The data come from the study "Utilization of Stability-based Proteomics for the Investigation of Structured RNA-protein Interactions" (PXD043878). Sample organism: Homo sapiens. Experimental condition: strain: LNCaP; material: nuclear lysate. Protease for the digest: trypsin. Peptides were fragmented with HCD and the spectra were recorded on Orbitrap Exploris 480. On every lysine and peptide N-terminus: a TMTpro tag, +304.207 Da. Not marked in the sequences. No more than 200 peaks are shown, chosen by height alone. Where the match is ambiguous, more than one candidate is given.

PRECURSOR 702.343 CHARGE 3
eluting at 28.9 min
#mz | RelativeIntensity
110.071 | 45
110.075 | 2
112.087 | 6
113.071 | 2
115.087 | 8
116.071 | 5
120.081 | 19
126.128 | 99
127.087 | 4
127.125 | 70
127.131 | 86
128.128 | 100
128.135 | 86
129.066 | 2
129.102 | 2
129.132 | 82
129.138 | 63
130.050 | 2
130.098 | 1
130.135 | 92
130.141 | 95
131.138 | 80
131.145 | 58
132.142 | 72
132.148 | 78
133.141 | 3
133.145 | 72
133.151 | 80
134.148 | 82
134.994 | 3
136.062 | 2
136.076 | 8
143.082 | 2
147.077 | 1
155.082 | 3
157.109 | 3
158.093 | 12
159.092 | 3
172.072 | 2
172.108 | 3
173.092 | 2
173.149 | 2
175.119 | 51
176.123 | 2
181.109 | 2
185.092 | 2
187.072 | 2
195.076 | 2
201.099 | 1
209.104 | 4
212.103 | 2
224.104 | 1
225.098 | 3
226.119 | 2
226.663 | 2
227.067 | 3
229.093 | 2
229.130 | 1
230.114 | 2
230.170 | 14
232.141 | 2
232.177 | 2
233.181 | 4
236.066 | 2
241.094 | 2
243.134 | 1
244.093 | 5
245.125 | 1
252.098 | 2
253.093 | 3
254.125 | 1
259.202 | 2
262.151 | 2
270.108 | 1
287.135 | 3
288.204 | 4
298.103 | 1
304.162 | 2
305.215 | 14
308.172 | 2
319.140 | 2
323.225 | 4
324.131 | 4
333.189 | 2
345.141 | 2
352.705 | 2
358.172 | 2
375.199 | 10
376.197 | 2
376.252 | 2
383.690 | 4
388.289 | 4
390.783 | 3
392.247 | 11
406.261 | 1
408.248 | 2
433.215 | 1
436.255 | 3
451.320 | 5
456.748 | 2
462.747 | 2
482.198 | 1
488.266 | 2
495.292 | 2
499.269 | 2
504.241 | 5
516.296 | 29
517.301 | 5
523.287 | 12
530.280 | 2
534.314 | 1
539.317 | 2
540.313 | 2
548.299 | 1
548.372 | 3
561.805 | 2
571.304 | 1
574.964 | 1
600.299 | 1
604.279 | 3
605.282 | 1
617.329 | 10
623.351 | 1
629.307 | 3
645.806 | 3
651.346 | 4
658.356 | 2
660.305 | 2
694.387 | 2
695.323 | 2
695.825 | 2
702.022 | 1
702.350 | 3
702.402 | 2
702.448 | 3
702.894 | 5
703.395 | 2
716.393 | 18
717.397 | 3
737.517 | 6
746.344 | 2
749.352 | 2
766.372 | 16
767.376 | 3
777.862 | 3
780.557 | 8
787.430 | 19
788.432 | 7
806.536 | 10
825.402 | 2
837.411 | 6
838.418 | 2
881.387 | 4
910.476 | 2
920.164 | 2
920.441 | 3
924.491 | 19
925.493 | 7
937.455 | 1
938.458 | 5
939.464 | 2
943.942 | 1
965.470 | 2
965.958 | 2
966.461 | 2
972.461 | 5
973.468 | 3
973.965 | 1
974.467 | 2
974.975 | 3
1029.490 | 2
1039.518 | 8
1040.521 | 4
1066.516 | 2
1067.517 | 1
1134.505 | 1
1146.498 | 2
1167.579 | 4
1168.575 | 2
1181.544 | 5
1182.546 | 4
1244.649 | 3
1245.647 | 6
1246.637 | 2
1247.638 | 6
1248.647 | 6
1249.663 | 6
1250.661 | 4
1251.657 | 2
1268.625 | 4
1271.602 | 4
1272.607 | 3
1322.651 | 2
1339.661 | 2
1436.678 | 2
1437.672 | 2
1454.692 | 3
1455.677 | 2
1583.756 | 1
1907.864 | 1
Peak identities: imm H at 110.071, imm R-NH3 at 112.087, reporter ion at 126.128, reporter ion at 127.125, reporter ion at 127.131, reporter ion at 128.128, reporter ion at 128.135, reporter ion at 129.132, reporter ion at 129.138, reporter ion at 130.135, reporter ion at 130.141, reporter ion at 131.138, reporter ion at 131.145, reporter ion at 132.142, reporter ion at 132.148, reporter ion at 133.141, reporter ion at 133.145, reporter ion at 133.151, reporter ion at 134.148, int(AT-H2O) at 155.082, y1-H2O at 157.109, y1-NH3 at 158.093, int(AT) at 173.092, y1 at 175.119, y1 iso1 at 176.123, int(HA-CO) at 181.109, int(DA) at 187.072, int(HA) at 209.104, int(TQ-H2O) at 212.103, int(DH-CO) at 225.098, int(TQ) at 230.114, int(LE) at 243.134, int(QD) at 244.093, int(DH) at 253.093, y2-NH3 at 287.135, y2 at 304.162, intact tag at 305.215, int(HAV) at 308.172, int(DHA) at 324.131, int(TQD) at 345.141, y3-NH3 at 358.172, y3 at 375.199, b1 at 392.247, y8++ at 462.747, int(TQDH) at 482.198, a2 at 495.292, y4 at 504.241, b2 at 523.287, y5-NH3 at 600.299, y5 at 617.329, a3 at 623.351, b3 at 651.346, b10++ at 695.323, b10++ iso1 at 695.825, p+++ at 702.350, y6 at 716.393, y6 iso1 at 717.397, b4-NH3 at 749.352, b4 at 766.372, b4 iso1 at 767.376, y7 at 787.430, y7 iso1 at 788.432, b5 at 837.411, b5 iso1 at 838.418, b6-H2O at 920.441, y8 at 924.491, y8 iso1 at 925.493, b6 at 938.458, b6 iso1 at 939.464, b15++ at 965.958, b15++ iso1 at 966.461, y9 at 1039.518, y9 iso1 at 1040.521, b7 at 1066.516, b7 iso1 at 1067.517, y10 at 1167.579, y10 iso1 at 1168.575, b8 at 1181.544, b8 iso1 at 1182.546, y11 at 1268.625, y12 at 1339.661, y13-H2O at 1436.678, y13-H2O iso1 at 1437.672, y13 at 1454.692
Possible peptides:
* SMQDATQDHAVLEAER [0.99]
Mods: only the fixed ones; Monoisotopic mass: 2104.0180 Da; Explained intensity: 82%; Backbone bonds with an ion: 15 of 15; Species: Homo sapiens; Precursor neutral mass: 2104.007 Da; Stretches of unproven order: none